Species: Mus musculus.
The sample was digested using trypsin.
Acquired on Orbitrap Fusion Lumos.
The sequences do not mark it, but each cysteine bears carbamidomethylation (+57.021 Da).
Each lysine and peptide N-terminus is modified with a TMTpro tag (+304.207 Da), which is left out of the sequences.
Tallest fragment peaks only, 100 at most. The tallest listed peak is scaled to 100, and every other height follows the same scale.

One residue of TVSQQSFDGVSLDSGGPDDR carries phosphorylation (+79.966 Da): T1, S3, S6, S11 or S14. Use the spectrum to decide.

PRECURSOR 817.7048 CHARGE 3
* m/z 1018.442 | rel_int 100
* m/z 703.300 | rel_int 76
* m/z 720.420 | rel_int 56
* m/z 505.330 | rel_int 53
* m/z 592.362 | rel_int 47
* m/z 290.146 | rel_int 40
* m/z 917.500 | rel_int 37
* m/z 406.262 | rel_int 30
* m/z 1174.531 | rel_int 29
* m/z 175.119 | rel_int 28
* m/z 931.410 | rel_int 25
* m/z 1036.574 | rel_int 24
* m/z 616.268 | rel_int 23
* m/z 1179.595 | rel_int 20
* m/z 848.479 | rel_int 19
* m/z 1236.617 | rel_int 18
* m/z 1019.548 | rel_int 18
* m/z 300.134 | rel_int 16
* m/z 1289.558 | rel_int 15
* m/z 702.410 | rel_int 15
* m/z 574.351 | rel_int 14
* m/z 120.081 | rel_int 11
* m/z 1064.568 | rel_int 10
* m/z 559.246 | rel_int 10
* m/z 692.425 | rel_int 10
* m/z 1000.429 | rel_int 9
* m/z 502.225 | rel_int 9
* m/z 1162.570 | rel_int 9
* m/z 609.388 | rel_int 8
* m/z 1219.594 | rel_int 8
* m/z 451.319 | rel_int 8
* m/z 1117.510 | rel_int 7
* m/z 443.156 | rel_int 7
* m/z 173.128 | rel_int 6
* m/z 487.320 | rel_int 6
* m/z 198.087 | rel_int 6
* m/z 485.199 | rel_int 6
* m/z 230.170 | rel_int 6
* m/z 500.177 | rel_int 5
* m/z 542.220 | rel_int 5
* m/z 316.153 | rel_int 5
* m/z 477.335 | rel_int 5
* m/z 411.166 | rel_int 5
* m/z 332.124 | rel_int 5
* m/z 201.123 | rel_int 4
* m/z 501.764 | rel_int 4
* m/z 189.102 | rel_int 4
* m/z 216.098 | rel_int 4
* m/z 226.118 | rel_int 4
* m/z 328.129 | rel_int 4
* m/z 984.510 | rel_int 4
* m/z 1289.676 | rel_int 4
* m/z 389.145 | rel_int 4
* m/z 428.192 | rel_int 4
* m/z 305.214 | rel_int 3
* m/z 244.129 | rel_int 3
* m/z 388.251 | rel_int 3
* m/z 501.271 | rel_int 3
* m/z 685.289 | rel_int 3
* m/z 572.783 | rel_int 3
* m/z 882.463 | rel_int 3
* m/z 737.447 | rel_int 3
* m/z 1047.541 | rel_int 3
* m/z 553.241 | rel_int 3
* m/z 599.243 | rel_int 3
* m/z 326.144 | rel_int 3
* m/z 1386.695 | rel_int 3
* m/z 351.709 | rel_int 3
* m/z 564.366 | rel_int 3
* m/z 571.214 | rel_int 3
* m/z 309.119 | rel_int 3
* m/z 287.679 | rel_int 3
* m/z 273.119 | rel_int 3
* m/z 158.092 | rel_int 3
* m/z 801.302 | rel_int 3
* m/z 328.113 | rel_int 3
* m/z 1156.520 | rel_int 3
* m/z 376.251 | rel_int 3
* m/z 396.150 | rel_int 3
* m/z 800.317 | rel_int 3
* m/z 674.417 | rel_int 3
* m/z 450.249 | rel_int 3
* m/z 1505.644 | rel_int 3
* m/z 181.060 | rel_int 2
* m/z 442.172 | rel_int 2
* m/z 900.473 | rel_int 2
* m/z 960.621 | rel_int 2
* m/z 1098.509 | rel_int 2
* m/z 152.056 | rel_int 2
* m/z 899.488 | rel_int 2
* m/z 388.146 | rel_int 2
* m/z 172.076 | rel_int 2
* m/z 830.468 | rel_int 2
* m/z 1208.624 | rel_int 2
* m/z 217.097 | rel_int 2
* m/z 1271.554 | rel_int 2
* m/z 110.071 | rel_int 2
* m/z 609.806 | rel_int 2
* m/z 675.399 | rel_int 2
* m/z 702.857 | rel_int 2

On the basis of b3 at 592.362, b4 at 720.420 and b5 at 848.479, the site that fits is S6, not S3. Placement on S6 fits b2 at 505.330, b3 at 592.362 and b4 at 720.420; placement on T1 does not. Supporting ion data: y10 at 1018.442, y12 at 1174.531 and y13 at 1289.558. Fit: S6, not S11. The site is S6, that is, TVSQQS[Phospho]FDGVSLDSGGPDDR.

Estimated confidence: 99%
Peak annotations:
175.119  y1 +R
290.146  y2 +D
502.225  y4 +PD
559.246  y5 +G
616.268  y6 +G
703.300  y7 +S
931.410  y9 +LD
1018.442  y10 +S
1117.510  y11 +V
1174.531  y12 +G
1289.558  y13 +D
406.262  b1 +T
505.330  b2 +V
592.362  b3 +S
720.420  b4 +Q
848.479  b5 +Q
158.092  y1-NH3
273.119  y2-NH3
388.146  y3-NH3
485.199  y4-NH3
542.220  y5-NH3
599.243  y6-NH3
685.289  y7-H2O
800.317  y8-H2O
801.302  y8-NH3
1000.429  y10-H2O
1156.520  y12-H2O
1271.554  y13-H2O
1505.644  y15-H3PO4
487.320  b2-H2O
574.351  b3-H2O
702.410  b4-H2O
830.468  b5-H2O
917.500  b6-H3PO4
1064.568  b7-H3PO4
1179.595  b8-H3PO4
1236.617  b9-H3PO4
477.335  a2
564.366  a3
692.425  a4
173.128  internal-SL-CO
198.087  internal-SQ-H2O
201.123  internal-SL
216.098  internal-SQ
226.118  internal-GVS-H2O
244.129  internal-GVS
328.113  internal-PDD
120.081  immonium F
305.214  cleaved tag